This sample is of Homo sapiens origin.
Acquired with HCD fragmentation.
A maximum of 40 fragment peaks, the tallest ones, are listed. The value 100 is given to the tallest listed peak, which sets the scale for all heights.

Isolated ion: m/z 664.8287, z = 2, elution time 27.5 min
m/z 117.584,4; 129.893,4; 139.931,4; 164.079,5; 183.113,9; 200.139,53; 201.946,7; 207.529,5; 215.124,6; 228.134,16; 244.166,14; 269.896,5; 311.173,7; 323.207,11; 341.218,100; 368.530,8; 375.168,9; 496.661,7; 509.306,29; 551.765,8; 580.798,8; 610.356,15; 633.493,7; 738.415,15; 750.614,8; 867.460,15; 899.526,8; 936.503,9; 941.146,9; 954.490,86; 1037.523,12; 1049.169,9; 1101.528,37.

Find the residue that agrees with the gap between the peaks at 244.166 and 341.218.
The difference is 97.052, which corresponds to proline (P), residue mass 97.053.

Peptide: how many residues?
It contains 12 residues.

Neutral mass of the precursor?
Using (m/z − 1.00728) × 2, the mass is 1327.643 Da.

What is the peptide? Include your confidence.
NLM[Oxidation]SEQTPAPPK
Chance of being right: 0.99

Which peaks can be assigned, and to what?
* 244.17 = y2
* 341.22 = y3
* 509.31 = y5
* 610.36 = y6
* 738.42 = y7
* 867.46 = y8
* 954.49 = y9
* 1101.53 = y10
* 228.13 = b2
* 375.17 = b3
* 323.21 = y3-H2O
* 1037.52 = y10-CH4SO
* 311.17 = b3-CH4SO
* 200.14 = a2